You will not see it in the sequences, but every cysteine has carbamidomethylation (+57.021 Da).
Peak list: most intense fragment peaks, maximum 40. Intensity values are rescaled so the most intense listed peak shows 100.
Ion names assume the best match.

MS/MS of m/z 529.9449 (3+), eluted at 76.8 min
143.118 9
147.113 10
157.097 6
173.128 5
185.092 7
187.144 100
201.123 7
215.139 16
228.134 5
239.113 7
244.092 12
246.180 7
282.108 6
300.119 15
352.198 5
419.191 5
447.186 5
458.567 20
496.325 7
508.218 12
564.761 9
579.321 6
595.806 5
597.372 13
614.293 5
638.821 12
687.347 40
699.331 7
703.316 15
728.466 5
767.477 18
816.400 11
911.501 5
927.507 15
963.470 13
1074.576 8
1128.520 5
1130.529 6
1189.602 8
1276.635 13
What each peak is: 187.144 is a2, 687.347 is y12²⁺, 458.567 is y12³⁺, 767.477 is y7, 215.139 is b2, 927.507 is y8, 300.119 is int(PSD), 597.372 is y5, 1276.635 is y11, 638.821 is y11²⁺, 147.113 is y1, 1189.602 is y10, 1074.576 is y9, 246.180 is y2, 185.092 is int(PS), 496.325 is y4, 239.113 is int(TH), 157.097 is int(PS-CO), 282.108 is int(PSD-H2O), 352.198 is int(LTH), 447.186 is int(PSDF)
Matches:
1. TLPSDFCGLTHLVK (prob. 0.99)
Calculated mass: 1586.8127 Da; Matched intensity: 70%; Organism: Homo sapiens; Order taken from the database: T1-L2, G8-L9, H11-L12

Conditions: The sample analysed here came from Homo sapiens. Conditions of this sample: strain: NB4; material: cells; medium: RPMI-1640; method: label-free nanoLC-MS/MS, Q Exactive, Top10 HCD. These are HCD spectra.